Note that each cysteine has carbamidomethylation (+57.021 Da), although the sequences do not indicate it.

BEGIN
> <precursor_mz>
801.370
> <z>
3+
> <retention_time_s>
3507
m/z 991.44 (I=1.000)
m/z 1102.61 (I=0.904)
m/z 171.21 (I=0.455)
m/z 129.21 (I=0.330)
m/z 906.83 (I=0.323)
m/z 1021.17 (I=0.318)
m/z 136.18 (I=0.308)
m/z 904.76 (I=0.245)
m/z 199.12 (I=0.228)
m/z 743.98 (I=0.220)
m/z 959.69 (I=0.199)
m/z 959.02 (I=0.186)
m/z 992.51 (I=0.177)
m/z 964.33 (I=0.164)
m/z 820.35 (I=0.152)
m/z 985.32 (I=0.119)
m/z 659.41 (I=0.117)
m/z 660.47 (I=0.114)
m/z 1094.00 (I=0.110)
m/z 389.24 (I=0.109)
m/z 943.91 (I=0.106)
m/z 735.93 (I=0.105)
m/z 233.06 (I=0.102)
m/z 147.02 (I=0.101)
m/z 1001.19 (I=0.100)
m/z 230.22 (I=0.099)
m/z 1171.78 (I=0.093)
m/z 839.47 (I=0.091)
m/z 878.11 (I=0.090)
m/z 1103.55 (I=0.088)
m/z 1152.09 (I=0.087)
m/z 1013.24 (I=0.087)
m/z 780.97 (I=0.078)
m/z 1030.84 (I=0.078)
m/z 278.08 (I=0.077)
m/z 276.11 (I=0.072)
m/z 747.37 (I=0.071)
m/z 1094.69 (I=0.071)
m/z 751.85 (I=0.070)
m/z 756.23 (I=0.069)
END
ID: VVYNDGDESEFRGVNLCDVSK (99%)
Modified residues: only the fixed ones | Share of listed intensity explained: 63% | Bonds covered: 10 of 20 | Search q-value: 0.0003 | Residues whose order the peaks leave open: S9-R12, G13-S20
Assigned peaks: 129.21 y1-H2O, 136.18 Imm-Y, 147.02 y1, 171.21 a2, 199.12 b2, 756.23 y13^2, 820.35 y14^2, 878.11 y15^2, 906.83 y16^2, 964.33 y17^2, 991.44 y9, 992.51 y9 13C, 1021.17 y18^2, 1102.61 y19^2, 1152.09 y20^2

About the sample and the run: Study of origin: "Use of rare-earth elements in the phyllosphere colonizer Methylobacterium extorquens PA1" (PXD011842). Sample origin: Methylorubrum extorquens PA1. Proteins were proteolysed with trypsin. Instrument: Orbitrap Fusion; fragmentation: HCD. Low-resolution MS/MS; allow 0.5 m/z on fragment masses.